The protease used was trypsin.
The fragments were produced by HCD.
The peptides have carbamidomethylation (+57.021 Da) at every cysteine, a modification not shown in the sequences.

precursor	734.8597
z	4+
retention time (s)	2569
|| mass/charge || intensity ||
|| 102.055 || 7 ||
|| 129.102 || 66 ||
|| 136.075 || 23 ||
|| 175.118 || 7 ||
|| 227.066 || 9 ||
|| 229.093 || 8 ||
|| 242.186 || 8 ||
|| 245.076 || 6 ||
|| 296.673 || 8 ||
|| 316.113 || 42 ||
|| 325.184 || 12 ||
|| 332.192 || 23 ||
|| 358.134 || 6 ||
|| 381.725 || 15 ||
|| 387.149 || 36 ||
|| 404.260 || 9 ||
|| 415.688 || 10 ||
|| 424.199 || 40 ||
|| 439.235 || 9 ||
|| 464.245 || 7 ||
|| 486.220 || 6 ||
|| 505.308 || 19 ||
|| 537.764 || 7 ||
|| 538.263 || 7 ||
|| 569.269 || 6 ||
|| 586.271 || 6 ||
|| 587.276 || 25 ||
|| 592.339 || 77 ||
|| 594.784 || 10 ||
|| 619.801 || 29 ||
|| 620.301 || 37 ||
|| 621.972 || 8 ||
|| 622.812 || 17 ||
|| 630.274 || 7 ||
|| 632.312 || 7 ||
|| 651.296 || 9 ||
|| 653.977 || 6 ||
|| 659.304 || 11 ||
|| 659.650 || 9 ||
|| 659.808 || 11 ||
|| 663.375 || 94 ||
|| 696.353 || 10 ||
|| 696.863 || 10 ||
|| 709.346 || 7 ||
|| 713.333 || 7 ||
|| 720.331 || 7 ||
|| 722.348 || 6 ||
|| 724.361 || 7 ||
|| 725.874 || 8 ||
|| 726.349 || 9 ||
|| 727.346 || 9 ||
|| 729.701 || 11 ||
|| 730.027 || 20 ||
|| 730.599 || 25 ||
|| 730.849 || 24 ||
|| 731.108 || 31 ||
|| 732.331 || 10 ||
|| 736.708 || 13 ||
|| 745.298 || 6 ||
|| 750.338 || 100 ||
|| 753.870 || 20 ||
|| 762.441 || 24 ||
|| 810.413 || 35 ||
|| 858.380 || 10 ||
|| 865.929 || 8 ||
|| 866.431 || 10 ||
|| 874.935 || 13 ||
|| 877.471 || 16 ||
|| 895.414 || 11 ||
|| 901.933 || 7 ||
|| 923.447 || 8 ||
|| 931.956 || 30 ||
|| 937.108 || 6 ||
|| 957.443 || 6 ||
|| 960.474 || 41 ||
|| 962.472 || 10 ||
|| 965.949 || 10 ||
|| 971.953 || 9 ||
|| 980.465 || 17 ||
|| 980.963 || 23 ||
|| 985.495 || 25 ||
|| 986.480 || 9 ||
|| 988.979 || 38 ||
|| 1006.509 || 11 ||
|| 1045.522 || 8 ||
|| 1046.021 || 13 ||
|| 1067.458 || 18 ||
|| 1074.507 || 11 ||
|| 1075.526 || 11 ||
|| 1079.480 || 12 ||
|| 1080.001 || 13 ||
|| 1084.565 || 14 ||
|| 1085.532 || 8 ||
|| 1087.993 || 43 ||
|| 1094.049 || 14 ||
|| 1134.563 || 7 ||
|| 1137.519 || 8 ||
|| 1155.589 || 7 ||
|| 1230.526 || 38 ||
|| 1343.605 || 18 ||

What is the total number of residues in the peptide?
Number of residues: 26.

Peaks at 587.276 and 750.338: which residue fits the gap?
Taking the difference yields 163.062, in agreement with tyrosine (Y), residue mass 163.063.

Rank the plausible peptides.
KTGQGDYPLNNELDKEQEDVASTTRK
Confidence in the match: 99%

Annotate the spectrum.
b(7) 750.338 | y(6) 663.375 | y(5) 592.339 | y(1)-H2O 129.102 | b(19)++ 1087.993 | b(9) 960.474 | b(8)++ 424.199 | y(17)++ 988.979 | int EQE 387.149 | y(14)++ 810.413 | y(16)++ 931.956 | b(6) 587.276 | precursor-NH3++++ 730.599 | precursor-NH3++++ 13C 730.849 | y(7) 762.441 | y(17)-NH3++ 13C 980.963 | Y immonium 136.075 | y(6)++ 332.192 | y(13)++ 753.870 | y(4) 505.308 | y(17)-NH3++ 980.465 | y(8) 877.471 | y(7)++ 381.725 | y(19)++ 1094.049 | y(15)++ 874.935 | y(18)++ 13C 1046.021 | b(19)-NH3++ 1079.480 | int PLN 325.184 | b(12)++ 13C 659.808 | y(19)+++ 729.701 | y(9) 1006.509 | b(10) 1074.507 | b(12)++ 659.304 | y(15)-NH3++ 866.431 | b(11)++ 594.784 | y(12)++ 696.353 | b(17)++ 965.949 | b(8)-NH3++ 415.688 | b(7)-H2O 732.331 | int ED-H2O 227.066 | y(8)++ 439.235 | y(17)+++ 659.650 | y(3) 404.260 | y(16)-NH3++ 923.447 | y(15)-H2O++ 865.929 | y(19)-NH3++ 1085.532 | y(18)++ 1045.522 | y(5)++ 296.673 | int NN 229.093 | b(20)++ 1137.519 | y(10) 1134.563 | y(11)++ 632.312 | E immonium 102.055 | b(16)++ 901.933 | b(10)++ 13C 538.263 | b(10)++ 537.764 | b(11)-NH3++ 586.271 | int ED 245.076 | b(6)-H2O 569.269 | int NNE 358.134 | a(7) 722.348 | b(17)-NH3++ 957.443

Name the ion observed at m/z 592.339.
The ion y(5) accounts for m/z 592.339: the last 5 residues (STTRK), charge 1+.